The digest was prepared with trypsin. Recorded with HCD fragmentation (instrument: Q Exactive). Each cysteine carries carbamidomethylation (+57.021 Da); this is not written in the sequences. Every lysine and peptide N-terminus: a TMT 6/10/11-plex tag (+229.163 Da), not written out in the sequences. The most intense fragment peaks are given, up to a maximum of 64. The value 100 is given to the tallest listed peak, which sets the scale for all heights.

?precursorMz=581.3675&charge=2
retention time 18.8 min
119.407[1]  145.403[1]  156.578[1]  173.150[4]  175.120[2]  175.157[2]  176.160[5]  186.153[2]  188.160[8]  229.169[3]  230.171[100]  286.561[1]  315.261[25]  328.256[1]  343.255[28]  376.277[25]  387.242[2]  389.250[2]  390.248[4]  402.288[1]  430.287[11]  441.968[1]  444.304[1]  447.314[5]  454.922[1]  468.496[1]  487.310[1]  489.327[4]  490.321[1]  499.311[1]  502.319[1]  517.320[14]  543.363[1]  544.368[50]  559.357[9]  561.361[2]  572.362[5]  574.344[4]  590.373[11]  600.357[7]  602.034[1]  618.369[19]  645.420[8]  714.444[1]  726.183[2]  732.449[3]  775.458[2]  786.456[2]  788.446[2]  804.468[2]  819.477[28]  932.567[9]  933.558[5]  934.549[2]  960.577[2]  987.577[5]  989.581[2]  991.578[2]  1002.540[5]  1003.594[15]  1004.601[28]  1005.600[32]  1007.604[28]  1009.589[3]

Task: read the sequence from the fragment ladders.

The precursor is at m/z 581.3675, its charge is 2+, and its neutral mass is 1160.720 Da.

The y ions, taken from the C-terminus, build up from water plus a proton (19.018):
y1 376.277: +357.259 = K(+229.16)
y2 447.314: +71.037 = A
y3 544.368: +97.054 = P
y4 645.420: +101.052 = T
y5 732.449: +87.029 = S
y6 819.477: +87.028 = S
Whole peptide (MH+) minus the last y ion: 342.25 = L/I with the terminal +229.16

b series (read from the N-terminus; start 1.007, a proton):
b1 343.255: +342.248 = L/I with the terminal +229.16
b2 430.287: +87.032 = S
b3 517.320: +87.033 = S
b4 618.369: +101.049 = T
b6 786.456: +168.087 = a mass that would fit A + P
Subtracting water and the last b ion from MH+: 357.26 = K(+229.16)

We match the spectrum to ISSTPAK, calculated mass 1160.717 Da. The ladders do not distinguish L from I.

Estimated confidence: 0.99
Identified fragments:
230.171	whole tag
544.368	y3
819.477	y6
343.255	b1
315.261	a1
376.277	y1
618.369	b4
517.320	b3
430.287	b2
590.373	a4
645.420	y4
600.357	b4-H2O
572.362	precursor-H2O 2+
447.314	y2
489.327	a3
732.449	y5
786.456	b6
499.311	b3-H2O
714.444	y5-H2O